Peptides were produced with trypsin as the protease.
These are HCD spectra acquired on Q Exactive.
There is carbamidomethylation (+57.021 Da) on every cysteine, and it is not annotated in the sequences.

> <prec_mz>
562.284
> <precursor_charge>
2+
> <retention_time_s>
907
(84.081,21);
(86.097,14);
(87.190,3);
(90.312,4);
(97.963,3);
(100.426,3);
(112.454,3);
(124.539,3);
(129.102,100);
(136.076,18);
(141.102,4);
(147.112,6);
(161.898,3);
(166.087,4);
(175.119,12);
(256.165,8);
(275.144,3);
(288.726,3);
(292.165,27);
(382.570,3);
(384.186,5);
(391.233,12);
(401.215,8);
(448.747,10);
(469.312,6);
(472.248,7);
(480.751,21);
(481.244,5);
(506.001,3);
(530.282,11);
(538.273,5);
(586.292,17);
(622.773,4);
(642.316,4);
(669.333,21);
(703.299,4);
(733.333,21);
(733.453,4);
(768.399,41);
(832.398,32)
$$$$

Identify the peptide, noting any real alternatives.
1. YKVM(+15.99)NAPER: confident, 99%

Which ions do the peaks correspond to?
K-NH3 immonium (84.081); Y immonium (136.076); y1+ (175.119); b2+ (292.165); y3-NH3+ (384.186); b3+ (391.233); y3+ (401.215); y8-CH4SO++ (448.747); y4+ (472.248); y8++ (480.751); precursor-CH4SO++ (530.282); b4+ (538.273); y5+ (586.292); y6-CH4SO+ (669.333); y6+ (733.333); y7-CH4SO+ (768.399); y7+ (832.398)